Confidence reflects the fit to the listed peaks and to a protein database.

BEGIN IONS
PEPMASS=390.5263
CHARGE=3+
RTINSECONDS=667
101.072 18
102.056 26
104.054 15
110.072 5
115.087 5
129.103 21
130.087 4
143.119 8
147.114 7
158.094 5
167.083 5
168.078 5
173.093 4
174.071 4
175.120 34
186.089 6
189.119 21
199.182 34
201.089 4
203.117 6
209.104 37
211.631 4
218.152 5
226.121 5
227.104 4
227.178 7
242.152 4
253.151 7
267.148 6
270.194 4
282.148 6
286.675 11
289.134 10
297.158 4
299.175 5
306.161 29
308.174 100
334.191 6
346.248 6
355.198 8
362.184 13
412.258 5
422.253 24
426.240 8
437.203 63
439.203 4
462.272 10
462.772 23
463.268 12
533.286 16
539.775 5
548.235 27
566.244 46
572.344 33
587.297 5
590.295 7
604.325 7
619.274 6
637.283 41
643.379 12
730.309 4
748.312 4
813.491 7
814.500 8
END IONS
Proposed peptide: AHVPQAEMMR (99%)
Mass error: +7.6 ppm | Explained intensity: 59% | Bond coverage: 8 of 9 | From protein: Elongation factor G (DEACI_2069, A0A8S0VWZ4) | Residues: 621-630
Ion assignments: 101.072 imm(Q), 102.056 imm(E), 104.054 imm(M), 110.072 imm(H), 158.094 y1-NH3, 173.093 int. AE-CO, 175.120 y1, 201.089 int. AE, 203.117 b4(2+), 209.104 b2, 226.121 int. PQ, 267.148 b5(2+), 289.134 y2-NH3, 297.158 int. PQA, 306.161 y2, 308.174 b3, 334.191 int. HVP, 437.203 y3, 533.286 b5, 548.235 y4-H2O, 566.244 y4, 587.297 b6-NH3, 604.325 b6, 619.274 y5-H2O, 637.283 y5, 748.312 y6-NH3

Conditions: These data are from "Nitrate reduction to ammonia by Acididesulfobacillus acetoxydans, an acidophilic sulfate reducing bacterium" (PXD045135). The sample was taken from Acididesulfobacillus acetoxydans. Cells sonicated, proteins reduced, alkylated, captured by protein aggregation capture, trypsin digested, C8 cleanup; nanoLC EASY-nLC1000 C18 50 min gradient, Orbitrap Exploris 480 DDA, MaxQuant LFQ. Experimental condition: strain: DSM 29876; material: cells; medium: anoxic basal medium with glycerol and yeast extract; time: mid-exponential phase; treatment: sulfate as electron acceptor (20 mM sulfate). The sample was digested using trypsin. The instrument in this experiment was Orbitrap Exploris 480; ions were fragmented by HCD.